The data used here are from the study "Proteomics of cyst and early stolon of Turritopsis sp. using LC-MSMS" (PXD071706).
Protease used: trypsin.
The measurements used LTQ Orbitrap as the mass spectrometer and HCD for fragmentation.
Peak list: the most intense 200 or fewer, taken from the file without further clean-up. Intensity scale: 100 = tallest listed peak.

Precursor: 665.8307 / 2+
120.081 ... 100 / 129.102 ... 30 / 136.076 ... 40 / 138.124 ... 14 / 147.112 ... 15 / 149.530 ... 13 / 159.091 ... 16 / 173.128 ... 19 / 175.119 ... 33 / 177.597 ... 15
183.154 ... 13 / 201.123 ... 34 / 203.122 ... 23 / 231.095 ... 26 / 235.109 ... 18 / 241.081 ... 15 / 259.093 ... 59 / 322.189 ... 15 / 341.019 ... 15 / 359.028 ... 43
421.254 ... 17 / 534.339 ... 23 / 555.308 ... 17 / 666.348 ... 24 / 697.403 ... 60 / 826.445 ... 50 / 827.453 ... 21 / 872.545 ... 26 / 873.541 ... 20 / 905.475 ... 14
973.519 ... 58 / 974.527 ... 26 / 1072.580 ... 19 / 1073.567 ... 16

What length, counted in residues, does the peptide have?
Peptide length = 10 residues.

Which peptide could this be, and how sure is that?
  EEVFEYIVFR (90%)

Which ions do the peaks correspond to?
120.081 [imm(F)], 697.403 [y5], 259.093 [b2], 973.519 [y7], 826.445 [y6], 136.076 [imm(Y)], 175.119 [y1], 231.095 [a2], 974.527 [y7 M+1], 534.339 [y4], 827.453 [y6 M+1], 1072.580 [y8], 421.254 [y3], 322.189 [y2], 241.081 [b2-H2O]

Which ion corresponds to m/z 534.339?
mz=534.339; ion=y4; description=the last 4 residues (IVFR), charge 1+

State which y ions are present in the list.
y1, y2, y3, y4, y5, y6, y7 and y8.

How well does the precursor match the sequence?
The error is -10.3 ppm, given a calculated m/z of 665.8375.

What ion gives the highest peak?
m/z 120.081 is identified as imm(F), representing the immonium ion of phenylalanine.